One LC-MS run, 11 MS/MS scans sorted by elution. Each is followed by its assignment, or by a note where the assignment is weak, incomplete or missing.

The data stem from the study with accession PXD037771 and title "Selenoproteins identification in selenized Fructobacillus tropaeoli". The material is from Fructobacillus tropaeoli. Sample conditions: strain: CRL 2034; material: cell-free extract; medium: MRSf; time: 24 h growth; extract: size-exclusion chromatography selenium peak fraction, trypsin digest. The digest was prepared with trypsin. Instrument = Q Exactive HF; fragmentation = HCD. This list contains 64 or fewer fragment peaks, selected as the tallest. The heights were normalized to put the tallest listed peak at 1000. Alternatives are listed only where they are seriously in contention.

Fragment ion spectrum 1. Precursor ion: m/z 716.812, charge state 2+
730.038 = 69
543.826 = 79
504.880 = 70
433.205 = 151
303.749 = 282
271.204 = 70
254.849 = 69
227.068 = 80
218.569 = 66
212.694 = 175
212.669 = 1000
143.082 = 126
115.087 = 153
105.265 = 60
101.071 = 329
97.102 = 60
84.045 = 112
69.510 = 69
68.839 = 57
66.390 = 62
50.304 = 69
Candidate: AAQDEDQLEEER (prob. 50%)
Marked peaks:
84.045  immonium E-H2O
101.071  immonium Q
115.087  a2
143.082  b2
433.205  y3

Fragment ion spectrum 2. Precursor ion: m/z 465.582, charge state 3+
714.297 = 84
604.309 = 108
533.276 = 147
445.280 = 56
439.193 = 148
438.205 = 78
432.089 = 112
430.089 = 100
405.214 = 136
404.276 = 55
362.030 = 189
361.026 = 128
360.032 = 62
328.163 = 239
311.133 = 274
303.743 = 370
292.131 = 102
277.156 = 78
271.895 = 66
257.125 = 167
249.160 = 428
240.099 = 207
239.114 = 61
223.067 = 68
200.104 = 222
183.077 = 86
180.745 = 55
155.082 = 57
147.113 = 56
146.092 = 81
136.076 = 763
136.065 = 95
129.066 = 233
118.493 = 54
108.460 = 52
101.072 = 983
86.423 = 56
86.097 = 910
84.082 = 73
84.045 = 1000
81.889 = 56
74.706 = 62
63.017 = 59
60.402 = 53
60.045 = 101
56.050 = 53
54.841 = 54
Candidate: none found

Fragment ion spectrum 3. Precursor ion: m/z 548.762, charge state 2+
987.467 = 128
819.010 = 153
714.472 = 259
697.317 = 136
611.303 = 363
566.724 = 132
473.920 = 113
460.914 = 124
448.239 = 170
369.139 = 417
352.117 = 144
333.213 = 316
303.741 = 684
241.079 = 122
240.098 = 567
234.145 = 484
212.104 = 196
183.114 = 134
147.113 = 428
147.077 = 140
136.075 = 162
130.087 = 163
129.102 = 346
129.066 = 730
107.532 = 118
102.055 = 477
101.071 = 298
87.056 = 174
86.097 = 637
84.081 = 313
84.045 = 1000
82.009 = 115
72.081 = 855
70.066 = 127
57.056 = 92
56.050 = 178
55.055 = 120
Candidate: EQEVYDVSK (prob. 95%)
Marked peaks:
72.081  immonium V
84.045  immonium E-H2O
84.081  immonium K-NH3
101.071  immonium Q
102.055  a1
129.102  y1-H2O
130.087  y1-NH3
136.075  immonium Y
147.113  y1
234.145  y2
240.098  b2-H2O
241.079  b2-NH3
333.213  y3
369.139  b3-H2O
448.239  y4
611.303  y5

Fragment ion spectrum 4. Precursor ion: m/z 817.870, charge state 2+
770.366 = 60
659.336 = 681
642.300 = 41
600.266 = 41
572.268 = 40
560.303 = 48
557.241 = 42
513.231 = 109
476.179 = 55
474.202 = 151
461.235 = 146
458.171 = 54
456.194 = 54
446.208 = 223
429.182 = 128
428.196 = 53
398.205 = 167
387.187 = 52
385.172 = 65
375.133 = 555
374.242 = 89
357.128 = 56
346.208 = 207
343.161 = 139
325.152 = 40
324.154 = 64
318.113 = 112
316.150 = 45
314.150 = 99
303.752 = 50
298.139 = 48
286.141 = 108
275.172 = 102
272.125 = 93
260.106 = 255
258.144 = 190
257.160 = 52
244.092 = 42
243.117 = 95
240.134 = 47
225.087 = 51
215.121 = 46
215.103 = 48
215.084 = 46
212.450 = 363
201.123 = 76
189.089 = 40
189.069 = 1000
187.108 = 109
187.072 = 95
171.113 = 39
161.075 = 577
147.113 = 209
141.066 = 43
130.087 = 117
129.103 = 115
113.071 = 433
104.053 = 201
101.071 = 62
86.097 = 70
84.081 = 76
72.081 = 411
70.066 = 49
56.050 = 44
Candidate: unidentified

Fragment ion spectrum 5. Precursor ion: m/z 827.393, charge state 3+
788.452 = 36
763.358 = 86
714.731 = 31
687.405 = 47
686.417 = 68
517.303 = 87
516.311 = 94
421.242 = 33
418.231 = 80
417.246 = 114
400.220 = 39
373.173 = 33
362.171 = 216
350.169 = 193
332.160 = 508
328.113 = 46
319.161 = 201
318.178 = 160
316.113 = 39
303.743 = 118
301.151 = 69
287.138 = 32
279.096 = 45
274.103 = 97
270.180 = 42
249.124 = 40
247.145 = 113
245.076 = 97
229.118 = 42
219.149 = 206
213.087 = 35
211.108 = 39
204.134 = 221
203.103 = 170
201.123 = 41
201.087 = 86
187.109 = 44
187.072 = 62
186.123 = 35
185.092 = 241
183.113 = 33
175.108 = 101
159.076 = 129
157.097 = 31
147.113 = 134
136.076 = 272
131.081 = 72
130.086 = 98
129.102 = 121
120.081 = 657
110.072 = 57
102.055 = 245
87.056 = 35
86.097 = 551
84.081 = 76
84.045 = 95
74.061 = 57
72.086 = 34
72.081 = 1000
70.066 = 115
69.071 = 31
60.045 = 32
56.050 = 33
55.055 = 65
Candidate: unidentified

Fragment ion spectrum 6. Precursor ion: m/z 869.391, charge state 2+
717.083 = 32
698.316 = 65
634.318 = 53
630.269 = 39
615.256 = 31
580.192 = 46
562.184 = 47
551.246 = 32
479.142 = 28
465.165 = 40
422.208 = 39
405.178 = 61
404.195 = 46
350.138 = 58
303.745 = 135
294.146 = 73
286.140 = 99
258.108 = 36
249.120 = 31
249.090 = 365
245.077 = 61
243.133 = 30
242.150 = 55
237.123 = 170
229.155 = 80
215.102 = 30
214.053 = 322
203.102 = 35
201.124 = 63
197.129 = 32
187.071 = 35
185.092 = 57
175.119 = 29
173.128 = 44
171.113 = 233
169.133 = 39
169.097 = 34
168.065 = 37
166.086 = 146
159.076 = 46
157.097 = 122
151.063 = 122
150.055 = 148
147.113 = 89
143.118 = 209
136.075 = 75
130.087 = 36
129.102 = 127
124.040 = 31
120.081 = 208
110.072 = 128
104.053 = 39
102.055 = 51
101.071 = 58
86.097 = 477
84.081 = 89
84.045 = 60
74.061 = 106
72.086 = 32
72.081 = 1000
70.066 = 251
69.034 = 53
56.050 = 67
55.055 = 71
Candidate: none found

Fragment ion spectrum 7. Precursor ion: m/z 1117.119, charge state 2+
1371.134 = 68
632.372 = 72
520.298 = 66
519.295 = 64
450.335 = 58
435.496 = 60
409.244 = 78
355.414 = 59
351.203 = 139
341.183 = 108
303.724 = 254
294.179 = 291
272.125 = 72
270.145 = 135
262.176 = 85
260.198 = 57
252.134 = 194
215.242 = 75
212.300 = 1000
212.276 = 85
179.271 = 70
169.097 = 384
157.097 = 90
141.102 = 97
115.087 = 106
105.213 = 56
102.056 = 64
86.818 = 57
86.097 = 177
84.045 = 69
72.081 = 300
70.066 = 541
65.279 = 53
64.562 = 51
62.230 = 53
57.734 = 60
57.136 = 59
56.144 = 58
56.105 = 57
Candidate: no peptide assigned

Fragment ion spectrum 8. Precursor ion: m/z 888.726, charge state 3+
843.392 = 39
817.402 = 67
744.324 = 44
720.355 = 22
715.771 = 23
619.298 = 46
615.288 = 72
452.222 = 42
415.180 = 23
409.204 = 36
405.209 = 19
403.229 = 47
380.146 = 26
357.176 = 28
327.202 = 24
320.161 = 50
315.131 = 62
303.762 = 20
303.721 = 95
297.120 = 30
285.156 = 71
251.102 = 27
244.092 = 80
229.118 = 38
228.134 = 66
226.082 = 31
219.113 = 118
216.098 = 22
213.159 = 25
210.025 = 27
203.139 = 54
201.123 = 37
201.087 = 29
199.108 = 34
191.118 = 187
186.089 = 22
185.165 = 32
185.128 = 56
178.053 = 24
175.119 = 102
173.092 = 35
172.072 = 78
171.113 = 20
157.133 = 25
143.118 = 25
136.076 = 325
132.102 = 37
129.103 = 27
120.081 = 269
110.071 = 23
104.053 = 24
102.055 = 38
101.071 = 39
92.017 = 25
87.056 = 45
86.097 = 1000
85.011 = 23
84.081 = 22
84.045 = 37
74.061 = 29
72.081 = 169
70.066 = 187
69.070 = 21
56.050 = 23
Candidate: not identified

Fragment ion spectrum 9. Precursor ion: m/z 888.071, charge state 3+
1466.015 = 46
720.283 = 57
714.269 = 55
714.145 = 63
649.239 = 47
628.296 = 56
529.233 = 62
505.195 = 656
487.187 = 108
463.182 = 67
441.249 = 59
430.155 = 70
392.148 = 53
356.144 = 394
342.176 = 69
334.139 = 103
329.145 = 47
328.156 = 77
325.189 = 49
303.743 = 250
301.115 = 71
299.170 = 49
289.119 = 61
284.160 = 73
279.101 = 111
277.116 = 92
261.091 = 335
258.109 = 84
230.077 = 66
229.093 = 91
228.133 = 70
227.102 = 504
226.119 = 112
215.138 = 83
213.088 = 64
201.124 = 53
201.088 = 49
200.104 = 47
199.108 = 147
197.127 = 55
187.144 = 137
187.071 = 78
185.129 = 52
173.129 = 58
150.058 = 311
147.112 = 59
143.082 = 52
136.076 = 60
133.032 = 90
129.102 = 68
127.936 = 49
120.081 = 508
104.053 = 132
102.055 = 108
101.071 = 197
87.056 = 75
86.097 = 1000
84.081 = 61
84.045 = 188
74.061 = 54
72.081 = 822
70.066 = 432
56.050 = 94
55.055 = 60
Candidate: unassigned

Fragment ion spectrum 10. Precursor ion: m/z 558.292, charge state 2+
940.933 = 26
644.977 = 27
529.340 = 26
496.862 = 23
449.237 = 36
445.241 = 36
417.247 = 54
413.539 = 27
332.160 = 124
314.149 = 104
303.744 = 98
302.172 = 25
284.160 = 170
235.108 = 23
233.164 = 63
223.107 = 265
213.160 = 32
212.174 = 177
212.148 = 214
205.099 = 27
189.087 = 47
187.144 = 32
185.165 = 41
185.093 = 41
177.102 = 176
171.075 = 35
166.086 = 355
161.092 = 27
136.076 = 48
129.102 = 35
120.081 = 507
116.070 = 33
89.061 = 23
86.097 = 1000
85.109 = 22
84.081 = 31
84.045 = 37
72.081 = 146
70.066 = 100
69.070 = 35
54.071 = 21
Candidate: unknown

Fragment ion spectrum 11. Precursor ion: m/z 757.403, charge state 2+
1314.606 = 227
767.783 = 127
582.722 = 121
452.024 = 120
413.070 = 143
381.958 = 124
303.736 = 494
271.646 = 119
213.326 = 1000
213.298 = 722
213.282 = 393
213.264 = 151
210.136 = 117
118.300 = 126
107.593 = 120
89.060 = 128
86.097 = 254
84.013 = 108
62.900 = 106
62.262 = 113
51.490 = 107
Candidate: unknown